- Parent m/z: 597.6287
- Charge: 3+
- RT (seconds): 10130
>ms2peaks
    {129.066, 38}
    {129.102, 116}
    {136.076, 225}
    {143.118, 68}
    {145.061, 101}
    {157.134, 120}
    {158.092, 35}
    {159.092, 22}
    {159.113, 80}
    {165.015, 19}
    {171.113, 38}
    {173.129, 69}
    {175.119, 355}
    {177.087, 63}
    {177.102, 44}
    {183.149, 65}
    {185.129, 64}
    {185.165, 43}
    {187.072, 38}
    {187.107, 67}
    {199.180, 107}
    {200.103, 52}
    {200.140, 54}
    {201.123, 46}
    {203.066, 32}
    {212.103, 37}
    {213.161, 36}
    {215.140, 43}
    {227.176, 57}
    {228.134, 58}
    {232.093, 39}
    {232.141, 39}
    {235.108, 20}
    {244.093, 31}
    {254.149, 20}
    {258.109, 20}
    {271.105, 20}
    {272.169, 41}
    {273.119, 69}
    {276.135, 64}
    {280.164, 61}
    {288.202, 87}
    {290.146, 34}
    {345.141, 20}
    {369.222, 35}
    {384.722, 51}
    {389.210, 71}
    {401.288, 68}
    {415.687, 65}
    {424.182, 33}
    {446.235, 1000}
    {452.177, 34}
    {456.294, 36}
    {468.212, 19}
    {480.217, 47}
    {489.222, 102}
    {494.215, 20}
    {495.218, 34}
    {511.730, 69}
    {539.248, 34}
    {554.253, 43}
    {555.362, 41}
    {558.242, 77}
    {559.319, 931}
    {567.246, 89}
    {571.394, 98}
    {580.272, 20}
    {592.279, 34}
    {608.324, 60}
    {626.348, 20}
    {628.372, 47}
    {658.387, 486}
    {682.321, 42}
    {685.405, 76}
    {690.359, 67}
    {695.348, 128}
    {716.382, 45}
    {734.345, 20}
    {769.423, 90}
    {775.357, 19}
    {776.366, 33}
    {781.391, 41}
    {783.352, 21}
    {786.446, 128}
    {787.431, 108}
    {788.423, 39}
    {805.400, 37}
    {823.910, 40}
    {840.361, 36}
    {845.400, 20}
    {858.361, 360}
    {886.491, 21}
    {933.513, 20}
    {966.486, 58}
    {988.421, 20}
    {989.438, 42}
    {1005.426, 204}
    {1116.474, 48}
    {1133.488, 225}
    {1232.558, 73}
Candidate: SGSGYKDYFQVLGVDR 99%
Modifications: none | Calculated monoisotopic mass: 1789.8635 Da | Error: +0.4 ppm | Share of listed intensity explained: 62% | Cleavages seen: 12 of 15 | Precursor neutral mass: 1789.864 Da | Order not shown by the fragments: S1-G2, G4-Y5, D7-Y8
Peak annotations: 175.119 -> y1 +R, 290.146 -> y2 +D, 389.210 -> y3 +V, 446.235 -> y4 +G, 559.319 -> y5 +L, 280.164 -> y5(2+), 658.387 -> y6 +V, 786.446 -> y7 +Q, 933.513 -> y8 +F, 823.910 -> y14(2+), 145.061 -> b2 +SG, 232.093 -> b3 +S, 452.177 -> b5 +GY, 580.272 -> b6 +K, 858.361 -> b8 +DY, 1005.426 -> b9 +F, 1133.488 -> b10 +Q, 567.246 -> b10(2+), 1232.558 -> b11 +V, 158.092 -> y1-NH3, 273.119 -> y2-NH3, 769.423 -> y7-NH3, 384.722 -> y7-H2O(2+), 271.105 -> b4-H2O, 494.215 -> b9-H2O(2+), 558.242 -> b10-H2O(2+), 424.182 -> a5, 143.118 -> int(LG-CO), 171.113 -> int(LG), 185.165 -> int(VL-CO), 200.140 -> int(QV-CO), 213.161 -> int(VL), 228.134 -> int(QV), 276.135 -> int(FQ), 136.076 -> immonium Y

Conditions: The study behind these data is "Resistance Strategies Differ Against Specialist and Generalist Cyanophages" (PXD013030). Conditions of this sample: organism: Synechococcus; treatment: uninfected. Protein digestion was performed with trypsin. The measurements used Q Exactive as the mass spectrometer and HCD for fragmentation.